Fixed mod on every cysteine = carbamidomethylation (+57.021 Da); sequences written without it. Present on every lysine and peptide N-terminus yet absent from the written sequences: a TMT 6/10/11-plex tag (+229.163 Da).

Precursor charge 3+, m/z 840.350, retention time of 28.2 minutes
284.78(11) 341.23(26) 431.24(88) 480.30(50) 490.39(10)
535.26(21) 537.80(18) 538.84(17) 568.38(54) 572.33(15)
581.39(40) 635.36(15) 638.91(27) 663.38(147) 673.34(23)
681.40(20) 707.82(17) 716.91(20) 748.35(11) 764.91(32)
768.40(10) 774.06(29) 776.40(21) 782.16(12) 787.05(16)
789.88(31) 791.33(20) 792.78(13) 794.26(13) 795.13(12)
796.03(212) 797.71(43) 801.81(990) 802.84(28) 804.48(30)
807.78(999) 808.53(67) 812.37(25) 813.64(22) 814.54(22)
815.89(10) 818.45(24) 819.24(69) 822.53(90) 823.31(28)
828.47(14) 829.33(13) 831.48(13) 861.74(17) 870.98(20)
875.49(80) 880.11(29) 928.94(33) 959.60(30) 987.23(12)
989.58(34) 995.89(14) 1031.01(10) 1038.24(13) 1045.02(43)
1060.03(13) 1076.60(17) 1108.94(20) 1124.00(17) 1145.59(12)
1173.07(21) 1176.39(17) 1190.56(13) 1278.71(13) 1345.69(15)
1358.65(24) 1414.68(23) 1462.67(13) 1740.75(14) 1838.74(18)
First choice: SSMQPDNSS[Phospho]DSDYDLHGAQR
Chance of being right: 0.65
Close rivals: SSMQPDNSSDS[Phospho]DYDLHGAQR (0.30)
The site of the modification is ambiguous.
Protein's organism: Homo sapiens
Annotated peaks (first sequence): 341.23 y6++, 431.24 y4, 480.30 y8++, 535.26 b3, 568.38 y5, 581.39 y10++, 638.91 y11++, 663.38 b4, 681.40 y6, 716.91 y13-H3PO4++, 774.06 y14-H3PO4++, 807.78 precursor-H3PO4+++, 813.64 b13-H3PO4++, 822.53 y14++, 875.49 b6, 880.11 y16-H3PO4++, 928.94 y16++, 959.60 y8, 989.58 b7, 1045.02 b16++, 1108.94 b18++, 1173.07 b19++, 1345.69 y12-H3PO4, 1358.65 b10, 1462.67 b12-H3PO4, 1740.75 b14-H3PO4

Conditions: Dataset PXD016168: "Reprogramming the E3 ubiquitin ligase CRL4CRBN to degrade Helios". This one is from Homo sapiens. Recorded for this sample: run type: fraction series; strain: Jurkat; material: cells; health: T-cell acute lymphoblastic leukemia cell line; time: 4 hours; tmt channels: vehicle (DMSO) x3, ALV1 1 µM, ALV2 1 µM; fraction: 15. The protease used was trypsin. The instrument in this experiment was Orbitrap Fusion Lumos; ions were fragmented by CID. Low-resolution MS/MS; allow 0.5 m/z on fragment masses.